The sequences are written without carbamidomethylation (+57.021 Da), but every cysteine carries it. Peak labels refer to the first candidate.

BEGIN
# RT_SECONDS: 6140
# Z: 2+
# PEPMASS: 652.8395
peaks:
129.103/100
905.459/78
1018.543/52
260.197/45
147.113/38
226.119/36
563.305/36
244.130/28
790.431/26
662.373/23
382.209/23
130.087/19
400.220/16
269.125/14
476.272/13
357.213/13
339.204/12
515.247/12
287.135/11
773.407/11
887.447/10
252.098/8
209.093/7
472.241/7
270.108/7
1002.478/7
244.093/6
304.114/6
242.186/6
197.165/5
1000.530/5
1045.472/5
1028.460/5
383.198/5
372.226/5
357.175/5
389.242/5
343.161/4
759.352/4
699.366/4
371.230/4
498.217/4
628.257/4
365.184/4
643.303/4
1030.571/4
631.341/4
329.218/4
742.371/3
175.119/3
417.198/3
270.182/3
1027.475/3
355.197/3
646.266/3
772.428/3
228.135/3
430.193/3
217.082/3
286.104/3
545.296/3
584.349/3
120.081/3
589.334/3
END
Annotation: 129.103 [y(1)-H2O], 130.087 [y(1)-NH3], 147.113 [y(1)], 217.082 [int SE], 228.135 [int QV], 242.186 [y(2)-H2O], 244.093 [int DQ], 260.197 [y(2)], 269.125 [b(2)-H2O], 270.108 [b(2)-NH3], 286.104 [int SSE-H2O], 287.135 [b(2)], 304.114 [int SSE], 343.161 [int DQV], 357.175 [int LDQ], 357.213 [int KLD], 371.230 [y(3)-H2O], 372.226 [a(3)], 382.209 [b(3)-H2O], 383.198 [b(3)-NH3], 389.242 [y(3)], 400.220 [b(3)], 417.198 [int SSEI], 430.193 [int DQVS], 476.272 [y(4)], 498.217 [b(4)-NH3], 515.247 [b(4)], 545.296 [y(5)-H2O], 563.305 [y(5)], 643.303 [b(5)], 662.373 [y(6)], 742.371 [b(6)], 772.428 [y(7)-H2O], 773.407 [y(7)-NH3], 790.431 [y(7)], 887.447 [y(8)-H2O], 905.459 [y(8)], 1000.530 [y(9)-H2O], 1018.543 [y(9)], 1027.475 [b(9)-H2O], 1028.460 [b(9)-NH3], 1045.472 [b(9)]
Likeliest peptide: (carb)-DKLDQVSSEIK (99%)
Formula: C54H93N15O22
Monoisotopic mass: 1303.6620 Da
Intensity explained: 80%
Protein's organism: Homo sapiens
Neutral mass: 1303.664 Da
Order not fixed by the main ion series: D1-K2

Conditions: The biological source of the sample is Homo sapiens. Experimental condition: strain: HEK293T; material: cells; method: Q Exactive, data-dependent MS/MS. Digested with trypsin. Fragmentation was carried out by HCD.